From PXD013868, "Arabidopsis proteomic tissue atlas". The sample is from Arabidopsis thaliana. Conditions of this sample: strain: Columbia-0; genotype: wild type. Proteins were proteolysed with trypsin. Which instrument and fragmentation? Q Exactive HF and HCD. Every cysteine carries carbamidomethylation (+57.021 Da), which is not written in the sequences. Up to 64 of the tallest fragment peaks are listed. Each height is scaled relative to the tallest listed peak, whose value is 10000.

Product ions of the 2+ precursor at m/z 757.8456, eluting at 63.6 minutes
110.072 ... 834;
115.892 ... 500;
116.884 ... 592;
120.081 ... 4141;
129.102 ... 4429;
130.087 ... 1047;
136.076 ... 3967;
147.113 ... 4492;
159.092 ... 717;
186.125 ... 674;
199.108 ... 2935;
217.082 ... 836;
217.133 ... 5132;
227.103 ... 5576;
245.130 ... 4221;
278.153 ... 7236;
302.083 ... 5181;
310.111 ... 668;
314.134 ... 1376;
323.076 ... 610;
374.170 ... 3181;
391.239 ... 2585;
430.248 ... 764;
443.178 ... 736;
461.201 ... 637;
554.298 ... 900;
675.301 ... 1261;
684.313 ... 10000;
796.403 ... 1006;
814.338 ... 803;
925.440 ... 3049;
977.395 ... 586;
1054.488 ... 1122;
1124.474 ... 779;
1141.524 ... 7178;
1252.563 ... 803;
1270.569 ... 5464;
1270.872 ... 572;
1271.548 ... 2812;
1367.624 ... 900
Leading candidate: FPESEENQYLMK
Certainty: 99%
Chemical formula: C67H99N15O23S; Intensity explained: 85%
Matched peaks: 120.081 imm. F, 129.102 y1-H2O, 130.087 y1-NH3, 136.076 imm. Y, 147.113 y1, 199.108 internal PE-CO, 217.082 internal ES, 217.133 a2, 227.103 internal PE, 245.130 b2, 278.153 y2, 314.134 internal PES, 374.170 b3, 391.239 y3, 443.178 internal PESE, 461.201 b4, 554.298 y4, 675.301 y11-H2O^2, 684.313 y11^2, 796.403 y6, 925.440 y7, 1054.488 y8, 1124.474 b9, 1141.524 y9, 1252.563 y10-H2O, 1270.569 y10, 1367.624 y11